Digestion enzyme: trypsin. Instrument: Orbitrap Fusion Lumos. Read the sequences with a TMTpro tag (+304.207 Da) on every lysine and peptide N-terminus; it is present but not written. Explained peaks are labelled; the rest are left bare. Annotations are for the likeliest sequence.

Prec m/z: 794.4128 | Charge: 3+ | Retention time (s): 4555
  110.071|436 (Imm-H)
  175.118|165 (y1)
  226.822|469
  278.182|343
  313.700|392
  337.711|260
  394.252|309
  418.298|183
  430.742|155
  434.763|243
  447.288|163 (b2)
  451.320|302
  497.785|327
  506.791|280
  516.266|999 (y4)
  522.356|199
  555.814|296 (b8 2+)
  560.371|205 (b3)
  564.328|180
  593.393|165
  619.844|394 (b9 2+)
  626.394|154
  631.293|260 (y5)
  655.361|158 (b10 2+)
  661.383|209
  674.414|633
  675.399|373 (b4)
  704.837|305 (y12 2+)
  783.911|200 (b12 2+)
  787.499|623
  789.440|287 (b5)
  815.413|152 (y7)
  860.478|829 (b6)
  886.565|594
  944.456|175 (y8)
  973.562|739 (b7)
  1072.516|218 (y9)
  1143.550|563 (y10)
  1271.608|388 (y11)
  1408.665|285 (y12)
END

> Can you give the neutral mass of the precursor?
Result 2380.217 Da; calc: (m/z − 1.00728) × 3.

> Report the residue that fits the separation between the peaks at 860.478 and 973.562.
Observed difference: 113.084. Matching residue: leucine or isoleucine (L/I). Residue mass: 113.084.

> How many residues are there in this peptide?
Length: 19 residues.

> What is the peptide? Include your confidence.
AAIDNAIHQAQELAN(deam)GFHR (confidence 0.99)

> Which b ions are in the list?
b2, b3, b4, b5, b6, b7, b8, b9, b10 and b12.